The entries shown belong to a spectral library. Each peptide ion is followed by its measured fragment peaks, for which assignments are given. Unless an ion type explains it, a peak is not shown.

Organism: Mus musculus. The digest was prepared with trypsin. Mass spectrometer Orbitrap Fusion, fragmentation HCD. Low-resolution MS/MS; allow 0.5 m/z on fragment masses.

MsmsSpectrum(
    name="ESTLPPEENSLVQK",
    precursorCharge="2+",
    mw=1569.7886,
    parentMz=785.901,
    mz=[129.16, 147.15, 199.12, 258.14, 275.23, 300.14, 318.17, 374.19, 403.28, 413.20, 522.43, 570.99, 688.41, 946.45, 1043.54, 1044.53, 1122.63, 1123.59, 1140.61, 1141.59],
    rel=[188, 98, 78, 60, 50, 301, 143, 31, 54, 76, 94, 1000, 47, 43, 148, 113, 34, 49, 832, 450],
    annotation=["y1-H2O", "y1", "b2-H2O", "y2-NH3", "y2", "b3-H2O", "b3", "y3", "a4", "b4-H2O", "y9++", "y10++", "y6", "y8", "y9", "y9 iso1", "y10-H2O", "y10-NH3", "y10", "y10 iso1"]
)
Certainty: 0.99